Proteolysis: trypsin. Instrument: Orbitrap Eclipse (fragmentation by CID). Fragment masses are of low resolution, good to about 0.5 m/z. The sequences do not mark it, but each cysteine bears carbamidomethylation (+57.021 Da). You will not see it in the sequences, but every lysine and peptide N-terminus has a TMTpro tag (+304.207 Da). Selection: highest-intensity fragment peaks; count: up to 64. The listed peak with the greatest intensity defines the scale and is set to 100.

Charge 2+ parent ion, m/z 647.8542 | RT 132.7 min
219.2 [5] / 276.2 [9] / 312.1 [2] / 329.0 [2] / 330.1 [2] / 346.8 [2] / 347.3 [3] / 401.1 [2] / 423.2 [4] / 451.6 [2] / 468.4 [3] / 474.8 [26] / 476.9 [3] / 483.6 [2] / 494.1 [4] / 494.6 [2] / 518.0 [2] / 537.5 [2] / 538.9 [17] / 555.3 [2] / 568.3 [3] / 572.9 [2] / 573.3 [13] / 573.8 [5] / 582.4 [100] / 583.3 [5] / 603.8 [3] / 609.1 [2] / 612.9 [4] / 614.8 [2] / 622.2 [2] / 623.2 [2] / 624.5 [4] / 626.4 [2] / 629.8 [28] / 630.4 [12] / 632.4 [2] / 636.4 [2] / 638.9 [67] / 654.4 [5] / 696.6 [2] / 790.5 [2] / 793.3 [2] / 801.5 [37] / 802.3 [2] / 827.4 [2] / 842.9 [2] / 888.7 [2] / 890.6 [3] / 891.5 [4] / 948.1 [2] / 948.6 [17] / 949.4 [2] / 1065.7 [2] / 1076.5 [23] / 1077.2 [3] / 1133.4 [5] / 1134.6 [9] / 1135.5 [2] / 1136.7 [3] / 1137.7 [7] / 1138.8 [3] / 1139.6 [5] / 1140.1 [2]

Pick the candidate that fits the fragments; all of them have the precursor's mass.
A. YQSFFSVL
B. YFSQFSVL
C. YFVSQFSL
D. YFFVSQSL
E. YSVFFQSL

Result: E, YSVFFQSL.

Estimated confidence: firm
Ions assigned: 219.2 -> y2, 347.3 -> y3, 468.4 -> b1, 555.3 -> b2, 626.4 -> a3, 636.4 -> b3-H2O, 638.9 -> parent-H2O++, 654.4 -> b3, 801.5 -> b4, 827.4 -> y7, 948.6 -> b5, 1076.5 -> b6